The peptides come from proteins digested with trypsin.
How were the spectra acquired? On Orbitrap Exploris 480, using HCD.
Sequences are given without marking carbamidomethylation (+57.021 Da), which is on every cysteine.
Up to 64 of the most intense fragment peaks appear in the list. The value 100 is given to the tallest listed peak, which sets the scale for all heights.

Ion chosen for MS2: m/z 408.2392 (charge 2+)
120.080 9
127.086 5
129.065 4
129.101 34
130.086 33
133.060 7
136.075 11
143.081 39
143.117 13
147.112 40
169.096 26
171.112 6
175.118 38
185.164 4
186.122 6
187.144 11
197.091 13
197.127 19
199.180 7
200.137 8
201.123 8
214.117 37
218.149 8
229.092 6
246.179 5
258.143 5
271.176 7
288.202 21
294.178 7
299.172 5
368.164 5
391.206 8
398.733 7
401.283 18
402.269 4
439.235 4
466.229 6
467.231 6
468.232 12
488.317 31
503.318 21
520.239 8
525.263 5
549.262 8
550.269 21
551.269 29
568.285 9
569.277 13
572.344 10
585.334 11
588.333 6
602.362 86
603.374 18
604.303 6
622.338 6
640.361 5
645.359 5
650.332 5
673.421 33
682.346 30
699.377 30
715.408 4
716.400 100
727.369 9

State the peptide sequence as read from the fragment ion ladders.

From precursor m/z 408.2392 and charge 2+, the neutral mass comes to 814.464 Da.

y ions read from the C-terminal end; the starting point is water plus a proton (19.018):
y1 175.118: +156.100 = R
y2 288.202: +113.084 = L/I
y3 401.283: +113.081 = L/I
y4 488.317: +87.034 = S
y5 602.362: +114.045 = N
y6 716.400: +114.038 = N
Taking the last y ion from MH+ leaves 99.07 = V

The peptide assignment is VNNSLLR, for which the calculated mass is 814.466 Da. The mass differences alone cannot distinguish L from I.

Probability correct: 99%
Peak assignments: y6 at 716.400; y5 at 602.362; y1 at 175.118; b2 at 214.117; y4 at 488.317; y6-NH3 at 699.377; y2 at 288.202; y3 at 401.283; b2-NH3 at 197.091; y5-NH3 at 585.334; y2-NH3 at 271.176; a2 at 186.122